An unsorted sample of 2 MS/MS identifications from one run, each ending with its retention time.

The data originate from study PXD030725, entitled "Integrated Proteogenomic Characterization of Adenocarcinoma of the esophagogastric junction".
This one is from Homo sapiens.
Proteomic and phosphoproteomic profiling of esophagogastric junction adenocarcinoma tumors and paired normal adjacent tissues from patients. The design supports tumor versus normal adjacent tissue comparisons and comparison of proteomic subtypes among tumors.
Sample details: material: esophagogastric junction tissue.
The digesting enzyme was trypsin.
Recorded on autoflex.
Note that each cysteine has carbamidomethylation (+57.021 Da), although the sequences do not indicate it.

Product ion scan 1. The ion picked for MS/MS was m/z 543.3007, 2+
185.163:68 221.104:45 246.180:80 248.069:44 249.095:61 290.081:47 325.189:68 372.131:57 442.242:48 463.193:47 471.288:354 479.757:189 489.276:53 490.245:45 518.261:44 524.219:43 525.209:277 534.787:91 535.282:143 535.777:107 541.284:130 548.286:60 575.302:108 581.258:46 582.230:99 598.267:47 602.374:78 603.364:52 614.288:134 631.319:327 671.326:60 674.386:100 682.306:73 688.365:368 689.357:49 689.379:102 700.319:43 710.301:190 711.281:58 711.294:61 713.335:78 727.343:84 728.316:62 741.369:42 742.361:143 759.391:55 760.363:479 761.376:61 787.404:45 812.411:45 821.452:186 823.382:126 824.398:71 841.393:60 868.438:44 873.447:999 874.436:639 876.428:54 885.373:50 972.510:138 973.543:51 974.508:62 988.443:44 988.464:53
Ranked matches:
1) LVLECPNLK, 0.99
Fragment ions:
| m/z | ion |
|---|---|
| 185.163 | a2 |
| 372.131 | internal CPN |
| 471.288 | y4 |
| 534.787 | p-NH3²⁺ |
| 614.288 | y5-NH3 |
| 631.319 | y5 |
| 760.363 | y6 |
| 873.447 | y7 |
| 972.510 | y8 |
tR = 40.8 min

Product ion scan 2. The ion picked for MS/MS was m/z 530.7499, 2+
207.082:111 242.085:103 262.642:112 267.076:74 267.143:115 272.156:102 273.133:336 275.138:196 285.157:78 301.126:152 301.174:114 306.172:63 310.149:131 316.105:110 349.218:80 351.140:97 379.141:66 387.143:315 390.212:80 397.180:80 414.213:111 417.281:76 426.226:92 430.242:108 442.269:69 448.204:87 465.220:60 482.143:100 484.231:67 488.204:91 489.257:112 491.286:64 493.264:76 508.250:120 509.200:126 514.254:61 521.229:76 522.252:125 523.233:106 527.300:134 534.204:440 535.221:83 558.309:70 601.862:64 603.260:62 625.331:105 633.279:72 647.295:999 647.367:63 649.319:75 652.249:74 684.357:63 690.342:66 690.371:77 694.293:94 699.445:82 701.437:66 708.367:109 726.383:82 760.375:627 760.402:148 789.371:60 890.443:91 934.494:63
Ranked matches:
1) NWLLFACH, 0.98
Fragment ions:
| m/z | ion |
|---|---|
| 273.133 | a2 |
| 301.126 | b2 |
| 316.105 | y2 |
| 379.141 | internal FAC |
| 387.143 | y3 |
| 397.180 | b3-NH3 |
| 414.213 | b3 |
| 527.300 | b4 |
| 534.204 | y4 |
| 647.295 | y5 |
| 760.375 | y6 |
tR = 70.1 min